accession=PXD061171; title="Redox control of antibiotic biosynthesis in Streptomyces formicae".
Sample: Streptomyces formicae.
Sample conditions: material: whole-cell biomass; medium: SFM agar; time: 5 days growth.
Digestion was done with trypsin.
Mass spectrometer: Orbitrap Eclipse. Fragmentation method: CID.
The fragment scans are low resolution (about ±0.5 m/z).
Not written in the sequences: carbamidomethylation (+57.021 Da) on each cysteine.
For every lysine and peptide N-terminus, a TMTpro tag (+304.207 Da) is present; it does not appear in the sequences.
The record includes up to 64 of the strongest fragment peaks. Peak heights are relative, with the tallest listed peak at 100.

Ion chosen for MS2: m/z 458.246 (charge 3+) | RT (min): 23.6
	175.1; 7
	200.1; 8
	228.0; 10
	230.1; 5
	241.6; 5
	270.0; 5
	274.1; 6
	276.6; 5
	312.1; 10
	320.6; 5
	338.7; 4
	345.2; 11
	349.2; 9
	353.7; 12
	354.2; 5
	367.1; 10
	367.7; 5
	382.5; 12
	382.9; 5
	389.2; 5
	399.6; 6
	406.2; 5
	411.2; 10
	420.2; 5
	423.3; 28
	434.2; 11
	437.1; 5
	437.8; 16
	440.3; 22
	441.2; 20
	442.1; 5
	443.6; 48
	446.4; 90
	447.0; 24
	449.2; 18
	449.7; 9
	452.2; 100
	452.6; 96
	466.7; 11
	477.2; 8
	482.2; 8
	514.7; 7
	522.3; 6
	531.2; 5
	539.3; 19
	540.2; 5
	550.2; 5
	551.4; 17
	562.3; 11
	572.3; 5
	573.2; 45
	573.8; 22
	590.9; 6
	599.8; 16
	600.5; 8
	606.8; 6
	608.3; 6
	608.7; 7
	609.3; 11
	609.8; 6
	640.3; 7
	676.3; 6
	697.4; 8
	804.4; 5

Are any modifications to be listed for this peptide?
No, nothing to report.

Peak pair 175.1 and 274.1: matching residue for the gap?
Gap of 99.0 observed, consistent with residue mass 99.1 for valine (V).

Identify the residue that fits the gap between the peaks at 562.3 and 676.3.
A residue mass of 114.0, that of asparagine (N), matches the observed gap of 114.0.

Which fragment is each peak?
175.1 -> y1 | 274.1 -> y2 | 345.2 -> y3 | 482.2 -> y4 | 539.3 -> y5 | 640.3 -> y6 | 697.4 -> y7 | 349.2 -> y7 2+ | 434.2 -> b1 | 562.3 -> b2 | 676.3 -> b3 | 446.4 -> b6 2+ | 550.2 -> b8 2+ | 599.8 -> b9 2+ | 452.2 -> p-H2O 3+ | 540.2 -> y5 13C

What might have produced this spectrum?
EQNGTGHAVR [near certain, 99%]

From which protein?
Bifunctional protein GlmU (glmU, A0ABY3WSI0), residues 81 to 90.